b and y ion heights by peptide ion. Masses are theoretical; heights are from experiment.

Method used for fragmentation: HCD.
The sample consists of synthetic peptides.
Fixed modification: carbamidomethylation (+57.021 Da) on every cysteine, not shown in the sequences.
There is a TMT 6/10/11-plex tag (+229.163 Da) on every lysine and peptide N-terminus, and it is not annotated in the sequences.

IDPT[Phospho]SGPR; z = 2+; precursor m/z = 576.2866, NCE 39
	458.281 : 1000 (b(2))
	175.119 : 170 (y(1))
	343.254 : 110 (b(1))
	416.225 : 100 (y(4))
	272.172 : 40 (y(2))
	329.193 : 30 (y(3))
	555.334 : 20 (b(3))
	694.292 : 10 (y(6))

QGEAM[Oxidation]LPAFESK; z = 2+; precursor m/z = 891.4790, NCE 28
	907.509 : 1000 (y(6))
	875.449 : 490 (b(6))
	463.308 : 450 (y(2))
	358.229 : 400 (b(1))
	544.293 : 380 (b(3))
	762.365 : 250 (b(5))
	615.330 : 210 (b(4))
	376.276 : 160 (y(1))
	1020.593 : 150 (y(7))
	592.350 : 130 (y(3))
	739.419 : 120 (y(4))
	1238.665 : 100 (y(9))
	1319.650 : 90 (b(10))
	810.456 : 80 (y(5))
	415.250 : 70 (b(2))
	1424.729 : 60 (y(11))
	1190.608 : 50 (b(9))
	1043.539 : 40 (b(8))
	1167.628 : 30 (y(8))

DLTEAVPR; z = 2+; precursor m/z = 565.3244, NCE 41
	759.409 : 1000 (b(5))
	688.371 : 890 (b(4))
	785.452 : 540 (y(7))
	272.172 : 440 (y(2))
	442.277 : 440 (y(4))
	345.197 : 410 (b(1))
	175.119 : 300 (y(1))
	559.329 : 210 (b(3))
	858.477 : 210 (b(6))
	458.281 : 200 (b(2))
	672.367 : 130 (y(6))
	371.240 : 60 (y(3))
	571.320 : 60 (y(5))

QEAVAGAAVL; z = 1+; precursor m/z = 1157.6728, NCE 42
	487.271 : 1000 (b(2))
	558.308 : 700 (b(3))
	358.229 : 450 (b(1))
	657.377 : 260 (b(4))
	785.435 : 170 (b(6))
	728.414 : 120 (b(5))
	856.473 : 70 (b(7))
	927.510 : 10 (b(8))

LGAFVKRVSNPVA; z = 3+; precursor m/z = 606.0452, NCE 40
	618.381 : 1000 (b(4))
	471.313 : 977 (b(3))
	343.254 : 756 (b(1))
	737.441 : 689 (y(12)^2)
	537.857 : 667 (b(6)^2)
	765.980 : 533 (b(10)^2)
	286.176 : 511 (y(3))
	400.276 : 355 (b(2))
	717.450 : 333 (b(5))
	673.411 : 289 (y(10)^2)
	708.958 : 289 (b(9)^2)
	189.123 : 178 (y(2))
	615.908 : 111 (b(7)^2)
	400.219 : 89 (y(4))